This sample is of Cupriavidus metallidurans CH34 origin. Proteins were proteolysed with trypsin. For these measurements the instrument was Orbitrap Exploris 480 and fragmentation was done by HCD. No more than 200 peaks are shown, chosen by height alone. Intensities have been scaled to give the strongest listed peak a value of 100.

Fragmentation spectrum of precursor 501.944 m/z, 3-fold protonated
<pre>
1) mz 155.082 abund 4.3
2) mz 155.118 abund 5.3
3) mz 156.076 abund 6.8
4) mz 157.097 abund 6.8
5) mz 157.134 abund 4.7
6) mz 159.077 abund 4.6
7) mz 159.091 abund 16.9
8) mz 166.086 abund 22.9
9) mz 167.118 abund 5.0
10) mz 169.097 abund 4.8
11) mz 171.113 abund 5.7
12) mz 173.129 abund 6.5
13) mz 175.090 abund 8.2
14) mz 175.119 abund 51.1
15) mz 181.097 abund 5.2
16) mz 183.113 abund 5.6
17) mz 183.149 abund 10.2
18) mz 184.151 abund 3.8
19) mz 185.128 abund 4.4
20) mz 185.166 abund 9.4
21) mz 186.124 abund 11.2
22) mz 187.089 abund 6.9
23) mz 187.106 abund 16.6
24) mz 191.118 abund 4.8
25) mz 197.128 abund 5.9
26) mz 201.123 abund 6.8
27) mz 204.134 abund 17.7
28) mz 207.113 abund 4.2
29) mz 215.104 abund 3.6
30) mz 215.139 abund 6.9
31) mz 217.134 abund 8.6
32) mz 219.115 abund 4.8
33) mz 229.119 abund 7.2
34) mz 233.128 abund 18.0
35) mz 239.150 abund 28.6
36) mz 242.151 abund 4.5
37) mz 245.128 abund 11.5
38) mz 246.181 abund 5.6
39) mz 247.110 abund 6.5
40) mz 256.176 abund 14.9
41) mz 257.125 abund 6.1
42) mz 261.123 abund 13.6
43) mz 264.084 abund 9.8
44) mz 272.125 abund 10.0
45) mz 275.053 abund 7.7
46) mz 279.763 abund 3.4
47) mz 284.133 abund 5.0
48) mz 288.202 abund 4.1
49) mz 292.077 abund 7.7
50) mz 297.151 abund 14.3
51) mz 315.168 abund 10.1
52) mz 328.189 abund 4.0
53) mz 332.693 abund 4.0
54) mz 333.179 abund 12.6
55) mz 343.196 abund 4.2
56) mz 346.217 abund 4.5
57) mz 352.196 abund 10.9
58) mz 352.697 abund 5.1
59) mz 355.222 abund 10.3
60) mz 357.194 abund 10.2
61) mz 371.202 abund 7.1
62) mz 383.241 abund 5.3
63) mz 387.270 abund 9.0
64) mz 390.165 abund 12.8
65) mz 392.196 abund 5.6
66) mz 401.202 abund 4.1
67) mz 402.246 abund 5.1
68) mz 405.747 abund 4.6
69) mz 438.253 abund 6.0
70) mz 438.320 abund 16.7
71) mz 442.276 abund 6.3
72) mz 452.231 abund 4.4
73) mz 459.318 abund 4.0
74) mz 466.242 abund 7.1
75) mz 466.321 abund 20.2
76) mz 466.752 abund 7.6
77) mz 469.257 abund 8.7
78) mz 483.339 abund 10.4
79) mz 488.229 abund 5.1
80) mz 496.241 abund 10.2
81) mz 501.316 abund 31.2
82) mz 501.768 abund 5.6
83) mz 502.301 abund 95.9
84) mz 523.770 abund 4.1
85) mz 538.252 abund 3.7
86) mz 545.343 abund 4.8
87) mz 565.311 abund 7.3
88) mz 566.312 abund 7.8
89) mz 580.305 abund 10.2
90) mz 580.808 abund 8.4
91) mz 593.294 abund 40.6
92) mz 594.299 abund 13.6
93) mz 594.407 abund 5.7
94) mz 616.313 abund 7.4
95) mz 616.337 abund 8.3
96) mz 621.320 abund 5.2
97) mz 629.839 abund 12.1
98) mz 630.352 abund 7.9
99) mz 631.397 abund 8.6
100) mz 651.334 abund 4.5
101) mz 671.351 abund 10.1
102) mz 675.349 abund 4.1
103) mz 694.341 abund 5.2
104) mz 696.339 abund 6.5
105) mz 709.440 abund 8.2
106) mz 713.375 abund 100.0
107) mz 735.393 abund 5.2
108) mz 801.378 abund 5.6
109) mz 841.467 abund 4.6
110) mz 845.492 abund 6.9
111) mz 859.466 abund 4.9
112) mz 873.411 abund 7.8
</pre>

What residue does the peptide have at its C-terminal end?
Lysine, K.

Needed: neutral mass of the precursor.
The neutral mass is 1502.810 Da, from (m/z − 1.00728) × 3.

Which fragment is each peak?
204.134 is y2 | 333.179 is y3 | 496.241 is y4 | 593.294 is y5 | 297.151 is y5++ | 694.341 is y6 | 256.176 is b2 | 466.321 is b4 | 594.407 is b5 | 709.440 is b6 | 355.222 is b6++ | 405.747 is b7++ | 186.124 is y2-H2O | 187.106 is y2-NH3 | 315.168 is y3-H2O | 616.313 is y11-NH3++ | 239.150 is b2-NH3 | 346.217 is b6-H2O++ | 438.320 is a4 | 390.165 is internal PYE | 594.299 is y5 iso1

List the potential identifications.
VRPIKDTTPYEGK
Probability: 99%
Could also be: none close